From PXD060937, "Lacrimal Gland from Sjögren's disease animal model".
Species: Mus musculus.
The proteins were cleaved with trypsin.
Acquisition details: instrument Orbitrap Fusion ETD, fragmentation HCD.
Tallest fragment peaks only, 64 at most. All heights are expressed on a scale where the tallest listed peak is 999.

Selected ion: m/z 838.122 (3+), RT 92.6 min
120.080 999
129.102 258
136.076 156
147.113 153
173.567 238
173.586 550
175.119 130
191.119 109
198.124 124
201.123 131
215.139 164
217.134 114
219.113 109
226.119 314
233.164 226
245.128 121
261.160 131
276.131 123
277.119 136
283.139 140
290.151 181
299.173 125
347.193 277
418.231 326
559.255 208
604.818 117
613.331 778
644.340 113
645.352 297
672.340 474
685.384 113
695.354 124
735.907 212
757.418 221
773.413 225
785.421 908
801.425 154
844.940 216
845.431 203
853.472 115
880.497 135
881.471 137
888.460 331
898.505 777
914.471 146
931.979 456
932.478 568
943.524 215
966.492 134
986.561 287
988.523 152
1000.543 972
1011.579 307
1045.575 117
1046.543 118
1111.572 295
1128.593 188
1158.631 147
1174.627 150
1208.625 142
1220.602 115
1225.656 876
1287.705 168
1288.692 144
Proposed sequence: LPEFGQLILFEPQGGLQNIAAEK (prob. 0.99)
Molecular formula: C116H182N28O34
Bonds covered: 13 of 22
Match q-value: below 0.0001
Fragment matches:
120.080 999 immonium F
129.102 258 y1-18
136.076 156 ?
147.113 153 y1
173.567 238 ?
173.586 550 ?
175.119 130 ?
191.119 109 ?
198.124 124 int(PQ-28)
201.123 131 ?
215.139 164 ?
217.134 114 ?
219.113 109 ?
226.119 314 int(PQ)
233.164 226 int(LF-28)
245.128 121 ?
261.160 131 int(LF)
276.131 123 ?
277.119 136 int(EF)
283.139 140 int(PQG)
290.151 181 ?
299.173 125 int(GQL)
347.193 277 y3
418.231 326 y4
559.255 208 int(PEFGQ)
604.818 117 y12-17^2+
613.331 778 y12^2+
644.340 113 a6
645.352 297 y6
672.340 474 b6
685.384 113 ?
695.354 124 ?
735.907 212 ?
757.418 221 ?
773.413 225 y7
785.421 908 b7
801.425 154 ?
844.940 216 ?
845.431 203 ?
853.472 115 ?
880.497 135 b8-18
881.471 137 b8-17
888.460 331 ?
898.505 777 b8
914.471 146 ?
931.979 456 ?
932.478 568 ?
943.524 215 y9
966.492 134 ?
986.561 287 ?
988.523 152 ?
1000.543 972 y10
1011.579 307 b9
1045.575 117 ?
1046.543 118 ?
1111.572 295 y11-17
1128.593 188 y11
1158.631 147 ?
1174.627 150 ?
1208.625 142 y12-17
1220.602 115 ?
1225.656 876 y12
1287.705 168 b11
1288.692 144 ?